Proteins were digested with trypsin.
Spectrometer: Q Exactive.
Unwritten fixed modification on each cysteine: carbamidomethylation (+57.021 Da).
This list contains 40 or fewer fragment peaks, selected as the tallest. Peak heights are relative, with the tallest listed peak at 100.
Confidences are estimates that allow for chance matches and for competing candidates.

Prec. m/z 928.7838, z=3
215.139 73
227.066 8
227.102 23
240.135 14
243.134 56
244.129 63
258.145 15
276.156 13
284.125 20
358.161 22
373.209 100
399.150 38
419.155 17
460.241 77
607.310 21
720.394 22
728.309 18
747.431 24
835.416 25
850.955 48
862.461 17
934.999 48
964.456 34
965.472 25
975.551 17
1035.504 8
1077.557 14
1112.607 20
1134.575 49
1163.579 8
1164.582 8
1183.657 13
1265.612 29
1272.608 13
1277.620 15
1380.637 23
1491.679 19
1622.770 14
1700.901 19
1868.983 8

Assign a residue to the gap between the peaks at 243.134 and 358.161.
Observed difference: 115.027. Matching residue: aspartate (D). Residue mass: 115.027.

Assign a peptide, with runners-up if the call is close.
1. IEDSFSVKEQLQDMGLEDLFSPEK [0.99]

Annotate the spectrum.
276.156 y2 | 373.209 y3 | 460.241 y4 | 607.310 y5 | 720.394 y6 | 835.416 y7 | 964.456 y8 | 1077.557 y9 | 1134.575 y10 | 1265.612 y11 | 1380.637 y12 | 243.134 b2 | 358.161 b3 | 1035.504 b9 | 258.145 y2-H2O | 1491.679 y13-NH3 | 215.139 a2 | 227.102 internal PE

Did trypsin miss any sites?
1 found, after K8.

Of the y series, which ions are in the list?
y2, y3, y4, y5, y6, y7, y8, y9, y10, y11 and y12.

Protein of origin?
Antithrombin-III (SERPINC1, P41361, Bos taurus), residues 358 to 381.